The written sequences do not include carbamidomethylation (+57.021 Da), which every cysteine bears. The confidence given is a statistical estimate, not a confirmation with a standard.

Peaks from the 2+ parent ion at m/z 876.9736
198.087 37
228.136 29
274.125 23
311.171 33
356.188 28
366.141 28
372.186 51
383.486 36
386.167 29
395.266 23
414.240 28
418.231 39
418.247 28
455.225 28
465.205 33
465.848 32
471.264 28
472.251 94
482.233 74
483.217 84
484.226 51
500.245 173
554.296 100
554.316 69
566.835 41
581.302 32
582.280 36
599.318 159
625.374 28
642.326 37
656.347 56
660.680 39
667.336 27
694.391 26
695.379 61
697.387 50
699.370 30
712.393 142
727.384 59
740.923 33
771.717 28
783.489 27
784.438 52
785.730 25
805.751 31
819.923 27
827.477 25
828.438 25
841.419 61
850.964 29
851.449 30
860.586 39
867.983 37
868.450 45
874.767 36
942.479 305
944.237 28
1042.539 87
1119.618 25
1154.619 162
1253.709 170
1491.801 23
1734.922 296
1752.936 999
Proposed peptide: QGSQVVIVTNATHGVSR, 99%
Elemental formula: C73H125N25O25
Theoretical neutral mass: 1751.9278 Da
Precursor mass error: +2.7 ppm
Intensity explained: 64%
Bonds covered: 11 of 16
Protein's organism: Caulobacter vibrioides
Observed mass: 1751.933 Da
Stretches of unproven order: Q1-G2, Q4-V5, T12-H13, G14-V15, S16-R17
Fragment ions: 1752.936 prec, 942.479 y9, 500.245 b5, 1253.709 y12, 1154.619 y11, 599.318 b6, 712.393 b7, 472.251 a5, 483.217 b5-NH3, 482.233 b5-H2O, 695.379 b7-NH3, 841.419 y8, 727.384 y7, 656.347 y6, 784.438 y15 2+, 372.186 internal GSQV, 868.450 prec-NH3 2+, 867.983 prec-H2O 2+, 582.280 b6-NH3, 740.923 y14 2+, 581.302 b6-H2O, 418.247 y4, 694.391 b7-H2O, 1491.801 b15

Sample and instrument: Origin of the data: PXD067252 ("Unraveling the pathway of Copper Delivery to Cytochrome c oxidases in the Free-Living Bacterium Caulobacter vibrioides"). The sample analysed here came from Caulobacter vibrioides NA1000. Proteins were subjected to digestion with trypsin. Mass spectrometer: timsTOF Pro.